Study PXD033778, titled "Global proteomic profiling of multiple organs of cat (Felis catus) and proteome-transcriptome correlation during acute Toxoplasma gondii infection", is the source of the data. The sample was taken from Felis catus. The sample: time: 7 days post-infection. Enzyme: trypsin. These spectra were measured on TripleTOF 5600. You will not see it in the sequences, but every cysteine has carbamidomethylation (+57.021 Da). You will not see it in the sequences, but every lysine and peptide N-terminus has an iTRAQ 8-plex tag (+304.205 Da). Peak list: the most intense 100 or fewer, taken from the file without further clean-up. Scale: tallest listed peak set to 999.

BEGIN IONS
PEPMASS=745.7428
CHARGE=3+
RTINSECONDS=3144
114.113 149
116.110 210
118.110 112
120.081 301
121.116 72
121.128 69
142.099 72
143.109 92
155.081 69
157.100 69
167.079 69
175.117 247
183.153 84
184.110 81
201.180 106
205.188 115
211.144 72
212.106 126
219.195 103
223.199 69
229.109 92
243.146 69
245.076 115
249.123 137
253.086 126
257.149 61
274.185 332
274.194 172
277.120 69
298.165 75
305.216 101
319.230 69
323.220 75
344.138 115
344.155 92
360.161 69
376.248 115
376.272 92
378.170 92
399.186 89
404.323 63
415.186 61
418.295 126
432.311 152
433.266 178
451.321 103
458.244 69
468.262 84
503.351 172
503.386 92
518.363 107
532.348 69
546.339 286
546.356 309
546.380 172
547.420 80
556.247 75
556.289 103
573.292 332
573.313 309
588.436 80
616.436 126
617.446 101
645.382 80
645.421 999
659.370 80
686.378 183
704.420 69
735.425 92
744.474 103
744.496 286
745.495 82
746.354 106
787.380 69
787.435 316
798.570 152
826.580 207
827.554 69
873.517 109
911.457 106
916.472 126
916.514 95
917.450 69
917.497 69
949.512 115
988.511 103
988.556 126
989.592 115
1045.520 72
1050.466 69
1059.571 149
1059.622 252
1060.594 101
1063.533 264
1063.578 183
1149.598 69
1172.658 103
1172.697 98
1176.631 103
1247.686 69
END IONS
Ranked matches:
- AGLVVEDALFETLPSDVR 0.99
Modifications: only the fixed ones
Chemical formula: C93[13C]7H163N24[15N]O32
Calculated mass: 2234.2101 Da
Precursor mass error: -1.6 ppm
Share of listed intensity explained: 37%
Cleavages seen: 14 of 17
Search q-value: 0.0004
Stretches of unproven order: V5-E6, P14-D16
Annotated peaks: 175.117 y1, 274.185 y2, 573.292 y5, 686.378 y6, 787.435 y7, 916.472 y8, 1063.533 y9, 1176.631 y10, 1247.686 y11, 376.248 b1, 433.266 b2, 546.356 b3, 645.421 b4, 873.517 b6, 988.556 b7, 1172.697 b9, 458.244 y4-H2O, 1045.520 y9-H2O, 787.380 y14-NH3++, 518.363 a3, 399.186 internal-PSDV, 114.113 reporter, 116.110 reporter, 118.110 reporter, 121.116 reporter